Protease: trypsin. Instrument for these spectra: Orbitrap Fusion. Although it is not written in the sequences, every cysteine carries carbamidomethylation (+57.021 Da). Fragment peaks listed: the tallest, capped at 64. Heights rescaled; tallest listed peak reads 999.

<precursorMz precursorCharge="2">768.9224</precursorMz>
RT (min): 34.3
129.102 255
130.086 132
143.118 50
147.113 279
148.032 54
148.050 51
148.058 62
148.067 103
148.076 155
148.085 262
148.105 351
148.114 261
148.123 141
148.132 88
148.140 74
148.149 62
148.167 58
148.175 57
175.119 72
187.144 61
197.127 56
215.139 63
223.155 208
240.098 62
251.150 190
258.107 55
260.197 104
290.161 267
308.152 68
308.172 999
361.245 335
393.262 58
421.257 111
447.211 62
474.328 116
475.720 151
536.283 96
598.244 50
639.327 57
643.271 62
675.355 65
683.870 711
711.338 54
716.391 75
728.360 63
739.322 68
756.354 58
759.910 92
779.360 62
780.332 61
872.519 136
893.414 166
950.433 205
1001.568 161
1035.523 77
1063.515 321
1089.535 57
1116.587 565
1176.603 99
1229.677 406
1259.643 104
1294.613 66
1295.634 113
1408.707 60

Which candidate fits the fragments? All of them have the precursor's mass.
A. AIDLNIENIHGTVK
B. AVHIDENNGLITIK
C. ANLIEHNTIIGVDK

AVHIDENNGLITIK, option B.

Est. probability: 99%
Identified fragments: y1-H2O+ = 129.102, y1-NH3+ = 130.086, a2+ = 143.118, y1+ = 147.113, IT-CO internal = 187.144, IT-H2O internal = 197.127, IT internal = 215.139, HI-CO internal = 223.155, HI internal = 251.150, y2+ = 260.197, b3-H2O+ = 290.161, b3+ = 308.172, y3+ = 361.245, a4+ = 393.262, b4+ = 421.257, b8++ = 447.211, y4+ = 474.328, b9++ = 475.720, b5+ = 536.283, b12++ = 639.327, y12-NH3++ = 675.355, y12++ = 683.870, precursor-H2O++ = 759.910, y8+ = 872.519, b8+ = 893.414, b9+ = 950.433, y9+ = 1001.568, a10+ = 1035.523, b10+ = 1063.515, y10+ = 1116.587, b11+ = 1176.603, y11+ = 1229.677, b12-H2O+ = 1259.643